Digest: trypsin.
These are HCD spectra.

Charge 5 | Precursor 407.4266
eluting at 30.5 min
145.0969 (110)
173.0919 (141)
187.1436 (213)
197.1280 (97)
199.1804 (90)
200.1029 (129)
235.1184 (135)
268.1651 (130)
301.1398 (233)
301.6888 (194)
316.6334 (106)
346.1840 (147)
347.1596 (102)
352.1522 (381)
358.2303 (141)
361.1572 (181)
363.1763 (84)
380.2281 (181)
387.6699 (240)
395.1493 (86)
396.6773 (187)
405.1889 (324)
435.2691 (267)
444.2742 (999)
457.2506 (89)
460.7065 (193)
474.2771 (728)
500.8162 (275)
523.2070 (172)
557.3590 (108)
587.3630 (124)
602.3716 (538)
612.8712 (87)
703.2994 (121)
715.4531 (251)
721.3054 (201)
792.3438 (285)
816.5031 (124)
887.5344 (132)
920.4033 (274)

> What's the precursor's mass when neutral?
(m/z − 1.00728) × 5 = 2032.097 Da.

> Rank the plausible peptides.
1) AGPHC(cam)PTAQLIATLKNGRK (confidence 99%)

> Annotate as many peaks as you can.
145.0969	internal TA-CO
173.0919	internal TA
200.1029	internal AQ
235.1184	internal PH
301.6888	y5^2+
352.1522	b7-H2O^2+
358.2303	y6^2+
361.1572	b7^2+
363.1763	b4
387.6699	b8-H2O^2+
395.1493	internal PHC(cam)
396.6773	b8^2+
435.2691	y8-H2O^2+
444.2742	y8^2+
457.2506	y4-NH3
460.7065	b9^2+
474.2771	y4
500.8162	y9^2+
523.2070	b5
557.3590	y10^2+
602.3716	y5
612.8712	y11-NH3^2+
703.2994	b7-H2O
715.4531	y6
721.3054	b7
792.3438	b8
816.5031	y7
887.5344	y8
920.4033	b9